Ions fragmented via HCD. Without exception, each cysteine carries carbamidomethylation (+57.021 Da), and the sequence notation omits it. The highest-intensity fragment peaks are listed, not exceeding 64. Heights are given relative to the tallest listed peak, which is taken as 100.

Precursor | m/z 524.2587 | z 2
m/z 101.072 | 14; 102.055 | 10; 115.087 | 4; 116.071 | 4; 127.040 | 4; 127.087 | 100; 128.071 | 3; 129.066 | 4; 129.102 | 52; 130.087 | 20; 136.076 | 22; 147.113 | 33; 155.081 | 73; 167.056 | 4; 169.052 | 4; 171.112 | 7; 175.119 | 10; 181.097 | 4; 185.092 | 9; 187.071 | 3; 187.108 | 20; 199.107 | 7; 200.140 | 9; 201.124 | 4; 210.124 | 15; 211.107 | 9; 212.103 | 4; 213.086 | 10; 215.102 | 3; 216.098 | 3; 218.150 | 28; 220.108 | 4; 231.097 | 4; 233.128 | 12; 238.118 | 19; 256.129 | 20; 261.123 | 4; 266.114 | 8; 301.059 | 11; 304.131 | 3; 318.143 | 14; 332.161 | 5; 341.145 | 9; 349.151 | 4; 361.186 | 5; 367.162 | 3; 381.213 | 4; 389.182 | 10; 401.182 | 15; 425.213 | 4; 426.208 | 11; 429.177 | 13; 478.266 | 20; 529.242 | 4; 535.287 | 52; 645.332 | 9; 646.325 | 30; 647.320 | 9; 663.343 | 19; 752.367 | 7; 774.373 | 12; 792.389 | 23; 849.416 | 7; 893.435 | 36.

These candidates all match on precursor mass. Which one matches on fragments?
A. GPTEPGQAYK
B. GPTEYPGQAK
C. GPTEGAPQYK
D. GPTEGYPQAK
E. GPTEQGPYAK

(E)

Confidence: secure, 99%
Fragment assignments: 127.087 is a2; 155.081 is b2; 535.287 is y5; 129.102 is y1-H2O; 893.435 is y8; 147.113 is y1; 646.325 is y6-NH3; 218.150 is y2; 792.389 is y7; 136.076 is Y immonium; 256.129 is b3; 478.266 is y4; 130.087 is y1-NH3; 663.343 is y6; 238.118 is b3-H2O; 318.143 is int GPY; 101.072 is Q immonium; 774.373 is y7-H2O; 233.128 is int PY-CO; 389.182 is int GPYA; 102.055 is E immonium; 213.086 is int TE-H2O; 200.140 is y2-H2O; 171.112 is int PT-CO; 199.107 is int PT; 332.161 is int PYA; 181.097 is int PT-H2O; 261.123 is int PY; 381.213 is y3; 201.124 is y2-NH3; 231.097 is int TE; 367.162 is b4-H2O